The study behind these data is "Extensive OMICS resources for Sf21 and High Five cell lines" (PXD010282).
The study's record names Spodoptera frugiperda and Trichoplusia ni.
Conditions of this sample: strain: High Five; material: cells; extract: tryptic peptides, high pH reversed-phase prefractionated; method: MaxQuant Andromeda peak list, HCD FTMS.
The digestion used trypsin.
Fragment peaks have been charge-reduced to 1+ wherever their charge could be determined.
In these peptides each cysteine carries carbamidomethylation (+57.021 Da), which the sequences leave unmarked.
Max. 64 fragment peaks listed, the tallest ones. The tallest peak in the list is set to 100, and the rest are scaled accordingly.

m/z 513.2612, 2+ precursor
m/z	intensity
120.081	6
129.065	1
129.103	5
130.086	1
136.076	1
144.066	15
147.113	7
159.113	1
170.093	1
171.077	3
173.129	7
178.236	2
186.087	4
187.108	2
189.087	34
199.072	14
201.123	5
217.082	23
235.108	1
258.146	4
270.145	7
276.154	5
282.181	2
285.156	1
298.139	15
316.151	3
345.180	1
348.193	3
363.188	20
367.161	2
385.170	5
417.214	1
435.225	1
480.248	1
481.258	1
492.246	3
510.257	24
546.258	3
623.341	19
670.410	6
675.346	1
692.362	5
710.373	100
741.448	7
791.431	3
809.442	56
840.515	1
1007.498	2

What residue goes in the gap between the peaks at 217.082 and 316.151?
The step is 99.069; valine (V) has residue mass 99.068 and matches it.

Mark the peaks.
y1 +K = 147.113; y2 +E = 276.154; y3 +S = 363.188; y4 +F = 510.257; y5 +L = 623.341; y6 +S = 710.373; y7 +V = 809.442; b2 +DT = 217.082; b3 +V = 316.151; y1-H2O = 129.103; y1-NH3 = 130.086; y2-H2O = 258.146; y3-H2O = 345.180; y4-H2O = 492.246; y6-H2O = 692.362; y7-H2O = 791.431; b2-H2O = 199.072; b3-H2O = 298.139; b4-H2O = 385.170; a2 = 189.087; internal-VS-CO = 159.113; internal-TV-CO = 173.129; internal-VS = 187.108; internal-TV = 201.123; internal-FS = 235.108; internal-SLF = 348.193; internal-SLFS = 435.225; Imm-F = 120.081

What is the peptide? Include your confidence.
DTVSLFSEK (secure, 99%)